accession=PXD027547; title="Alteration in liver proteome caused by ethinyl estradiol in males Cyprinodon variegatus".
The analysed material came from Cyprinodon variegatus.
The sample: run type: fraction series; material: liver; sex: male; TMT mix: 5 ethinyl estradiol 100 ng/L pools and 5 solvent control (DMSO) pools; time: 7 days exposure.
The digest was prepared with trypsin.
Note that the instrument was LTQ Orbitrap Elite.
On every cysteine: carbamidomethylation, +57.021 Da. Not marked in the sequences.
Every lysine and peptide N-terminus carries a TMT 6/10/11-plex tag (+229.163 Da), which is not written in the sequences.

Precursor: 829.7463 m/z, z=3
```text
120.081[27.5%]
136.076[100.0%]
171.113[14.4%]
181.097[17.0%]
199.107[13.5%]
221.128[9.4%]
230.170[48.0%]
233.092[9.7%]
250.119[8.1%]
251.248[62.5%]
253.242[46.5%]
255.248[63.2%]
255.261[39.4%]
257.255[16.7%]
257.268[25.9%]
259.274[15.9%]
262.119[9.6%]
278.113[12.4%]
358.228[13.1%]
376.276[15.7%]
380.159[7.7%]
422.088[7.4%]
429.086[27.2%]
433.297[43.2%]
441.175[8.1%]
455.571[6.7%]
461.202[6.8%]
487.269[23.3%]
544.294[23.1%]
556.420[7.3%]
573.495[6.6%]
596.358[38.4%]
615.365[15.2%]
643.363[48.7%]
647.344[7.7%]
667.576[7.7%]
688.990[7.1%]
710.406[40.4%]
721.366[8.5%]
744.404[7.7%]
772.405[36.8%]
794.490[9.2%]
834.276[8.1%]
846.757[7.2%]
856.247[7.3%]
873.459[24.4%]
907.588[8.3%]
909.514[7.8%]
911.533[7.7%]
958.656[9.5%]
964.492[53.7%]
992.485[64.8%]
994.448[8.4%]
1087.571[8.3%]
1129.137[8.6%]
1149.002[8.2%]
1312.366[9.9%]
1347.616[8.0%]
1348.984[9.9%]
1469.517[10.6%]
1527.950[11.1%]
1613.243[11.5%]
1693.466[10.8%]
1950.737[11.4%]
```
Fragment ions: y1+ +K at 376.276; y2+ +G at 433.297; y3+ +Y at 596.358; y4+ +N at 710.406; y5+ +Y at 873.459; b1+ +Q at 358.228; b2+ +E at 487.269; b3+ +G at 544.294; b4+ +V at 643.363; b5+ +E at 772.405; b7+ +GY at 992.485; a4+ at 615.365; a5+ at 744.404; a7+ at 964.492; int. NYY at 441.175; immonium F at 120.081; immonium Y at 136.076; intact tag at 230.170
Top candidate: QEGVEGYPTFNYYNYGK
Probability correct: 99%
Runners-up: n/a
Mods: only the fixed ones; Calculated mass: 2486.2160 Da; Error: +0.4 ppm; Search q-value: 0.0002; Measured neutral mass: 2486.217 Da